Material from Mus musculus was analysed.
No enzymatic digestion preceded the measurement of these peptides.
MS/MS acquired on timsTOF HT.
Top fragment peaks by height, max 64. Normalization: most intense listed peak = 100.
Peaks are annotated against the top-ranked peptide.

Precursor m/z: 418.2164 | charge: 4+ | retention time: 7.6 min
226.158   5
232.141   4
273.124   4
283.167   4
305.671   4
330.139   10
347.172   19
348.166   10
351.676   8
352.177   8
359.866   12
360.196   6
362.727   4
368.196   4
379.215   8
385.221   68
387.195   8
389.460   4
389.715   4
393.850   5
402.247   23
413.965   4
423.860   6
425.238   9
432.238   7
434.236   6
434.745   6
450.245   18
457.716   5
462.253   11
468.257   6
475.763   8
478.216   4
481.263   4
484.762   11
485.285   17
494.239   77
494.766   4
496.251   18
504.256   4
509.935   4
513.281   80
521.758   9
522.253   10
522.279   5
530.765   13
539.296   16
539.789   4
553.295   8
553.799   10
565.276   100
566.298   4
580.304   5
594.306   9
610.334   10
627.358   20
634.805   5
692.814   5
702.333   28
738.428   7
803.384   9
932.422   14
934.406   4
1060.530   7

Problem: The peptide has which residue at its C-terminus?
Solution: D, aspartate.

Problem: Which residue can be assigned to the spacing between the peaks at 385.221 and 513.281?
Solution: Gap of 128.060 observed, consistent with residue mass 128.059 for glutamine (Q).

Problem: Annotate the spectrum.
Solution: 347.17: y3+ +GRD, 494.24: y4+ +F, 565.28: y5+ +A, 702.33: y6+ +H, 351.68: y6++, 803.38: y7+ +T, 932.42: y8+ +E, 1060.53: y9+ +K, 530.77: y9++, 385.22: b3+ +RID, 513.28: b4+ +Q, 610.33: b5+ +P, 305.67: b5++, 738.43: b6+ +K, 434.24: b7++ +E, 484.76: b8++ +T, 553.30: b9++ +H, 273.12: y2-NH3+, 330.14: y3-NH3+, 457.72: y8-H2O++, 521.76: y9-H2O++, 522.25: y9-NH3++, 634.81: y11-NH3++, 368.20: b3-NH3+, 496.25: b4-NH3+, 425.24: b7-H2O++, 475.76: b8-H2O++, 580.30: b10-NH3++, 485.29: a4+, 413.97: p-NH3++++, 226.16: PK internal, 432.24: AFGR internal, 553.80: b9++ iso1

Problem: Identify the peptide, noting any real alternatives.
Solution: RIDQPKETHAFGRD (near certain, 99%)

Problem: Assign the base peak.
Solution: The peak at m/z 565.276 is y5+: the last 5 residues (AFGRD), charge 1+.

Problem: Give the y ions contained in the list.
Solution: y3, y4, y5, y6, y7, y8 and y9.

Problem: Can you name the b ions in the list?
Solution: b3, b4, b5, b6, b7, b8 and b9.